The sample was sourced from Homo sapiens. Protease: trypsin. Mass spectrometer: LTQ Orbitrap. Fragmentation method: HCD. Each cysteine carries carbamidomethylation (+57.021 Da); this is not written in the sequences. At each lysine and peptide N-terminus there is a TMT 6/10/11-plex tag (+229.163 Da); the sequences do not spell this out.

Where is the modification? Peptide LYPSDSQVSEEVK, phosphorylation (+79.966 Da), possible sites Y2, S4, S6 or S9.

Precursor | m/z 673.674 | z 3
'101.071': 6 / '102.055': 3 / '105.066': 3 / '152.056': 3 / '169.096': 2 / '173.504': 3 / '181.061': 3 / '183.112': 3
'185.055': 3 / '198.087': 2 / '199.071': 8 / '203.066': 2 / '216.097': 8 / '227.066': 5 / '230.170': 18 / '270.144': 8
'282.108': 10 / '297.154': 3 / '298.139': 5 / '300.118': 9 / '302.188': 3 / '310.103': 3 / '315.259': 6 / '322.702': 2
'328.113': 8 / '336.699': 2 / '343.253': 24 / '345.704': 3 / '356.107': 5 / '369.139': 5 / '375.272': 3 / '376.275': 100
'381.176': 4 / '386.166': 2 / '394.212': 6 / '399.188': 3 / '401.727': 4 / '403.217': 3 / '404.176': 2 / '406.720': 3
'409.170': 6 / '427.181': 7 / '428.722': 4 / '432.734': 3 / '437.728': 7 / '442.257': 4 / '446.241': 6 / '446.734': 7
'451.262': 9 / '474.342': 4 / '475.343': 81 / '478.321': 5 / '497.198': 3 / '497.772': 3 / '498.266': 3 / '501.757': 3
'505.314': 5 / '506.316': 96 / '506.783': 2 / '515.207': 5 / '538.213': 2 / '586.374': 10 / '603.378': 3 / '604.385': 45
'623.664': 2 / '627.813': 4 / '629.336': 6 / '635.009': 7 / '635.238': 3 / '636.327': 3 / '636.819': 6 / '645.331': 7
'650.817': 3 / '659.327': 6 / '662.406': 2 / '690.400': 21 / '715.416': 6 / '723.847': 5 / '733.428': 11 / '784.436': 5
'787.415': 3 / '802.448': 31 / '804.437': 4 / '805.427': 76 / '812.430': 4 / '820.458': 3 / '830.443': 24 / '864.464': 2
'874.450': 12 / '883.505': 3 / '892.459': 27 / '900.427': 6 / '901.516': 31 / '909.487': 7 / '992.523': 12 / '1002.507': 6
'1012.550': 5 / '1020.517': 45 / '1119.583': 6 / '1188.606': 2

b6 at 892.459, y5 at 900.427 and b7 at 1020.517 will fit S9 but will not fit S6. A modification at S9 accounts for b5 at 805.427, b6 at 892.459 and b7 at 1020.517, whereas one at S4 does not. Looking at b2 at 506.316, b5 at 805.427 and b7 at 1020.517, the match is with S9, not with Y2. LYPSDSQVS[+79.9663]EEVK, modified at S9.

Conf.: high
Ion assignments:
376.275	y1
475.343	y2
604.385	y3
733.428	y4
900.427	y5
343.253	b1
506.316	b2
690.400	b4
805.427	b5
892.459	b6
1020.517	b7
1119.583	b8
586.374	y3-H2O
715.416	y4-H2O
802.448	y5-H3PO4
401.727	y5-H3PO4^2
901.516	y6-H3PO4
451.262	y6-H3PO4^2
787.415	b5-H2O
874.450	b6-H2O
1002.507	b7-H2O
1188.606	b9-H3PO4
315.259	a1
478.321	a2
662.406	a4
864.464	a6
992.523	a7
185.055	internal SD-H2O
198.087	internal SQ-H2O
203.066	internal SD
216.097	internal SQ
282.108	internal PSD-H2O
300.118	internal PSD
515.207	internal PSDSQ
101.071	Imm-Q
102.055	Imm-E
230.170	tag ion